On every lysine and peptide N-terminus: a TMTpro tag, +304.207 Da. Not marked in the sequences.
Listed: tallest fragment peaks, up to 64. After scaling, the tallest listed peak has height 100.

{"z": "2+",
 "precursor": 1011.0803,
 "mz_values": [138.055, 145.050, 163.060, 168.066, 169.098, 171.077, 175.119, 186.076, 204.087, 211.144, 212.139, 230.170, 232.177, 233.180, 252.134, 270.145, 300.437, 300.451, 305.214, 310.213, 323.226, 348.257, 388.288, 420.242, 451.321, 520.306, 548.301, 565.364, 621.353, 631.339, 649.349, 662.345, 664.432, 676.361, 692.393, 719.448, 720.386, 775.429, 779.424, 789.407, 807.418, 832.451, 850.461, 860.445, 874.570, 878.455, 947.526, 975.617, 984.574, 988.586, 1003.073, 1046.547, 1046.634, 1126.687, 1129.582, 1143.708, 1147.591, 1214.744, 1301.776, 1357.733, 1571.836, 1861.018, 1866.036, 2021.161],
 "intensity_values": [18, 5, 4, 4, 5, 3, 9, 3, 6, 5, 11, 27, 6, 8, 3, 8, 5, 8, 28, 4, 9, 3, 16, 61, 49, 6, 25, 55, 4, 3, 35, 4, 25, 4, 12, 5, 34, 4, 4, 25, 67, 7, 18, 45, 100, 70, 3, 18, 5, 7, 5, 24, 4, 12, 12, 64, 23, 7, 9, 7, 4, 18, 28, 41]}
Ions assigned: y1 +K 451.321, y2 +N 565.364, y3 +V 664.432, y5 +PL 874.570, y6 +T 975.617, y8 +PA 1143.708, y9 +A 1214.744, y10 +S 1301.776, b1 +D 420.242, b2 +Q 548.301, b3 +T 649.349, b4 +A 720.386, b5 +S 807.418, b6 +A 878.455, b8 +PA 1046.547, b9 +T 1147.591, b11 +PL 1357.733, y8-NH3 1126.687, b3-H2O 631.339, b5-H2O 789.407, b6-H2O 860.445, b9-H2O 1129.582, a2 520.306, a3 621.353, a4 692.393, a5 779.424, a6 850.461, precursor 2021.161, int. AP 169.098, int. PL 211.144, int. PAT-H2O 252.134, int. PAT 270.145, int. PLV 310.213, whole tag 305.214
Plausible peptides:
1. DQTASAPATPLVNK [99%]
Formula: C76[13C]14H151N19[15N]4O28
Calculated mass: 2020.1450 Da
Explained intensity: 79%
Protein: Cordon-bleu protein-like 1 (COBLL1, Q53SF7)
Organism: Homo sapiens

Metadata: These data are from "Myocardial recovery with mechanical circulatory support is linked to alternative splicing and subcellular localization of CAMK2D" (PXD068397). Species sampled: Homo sapiens. enzyme=trypsin. Acquired on Q Exactive HF-X. These are deconvoluted peaks, so an ion of higher charge, the precursor included, can appear at its 1+ m/z.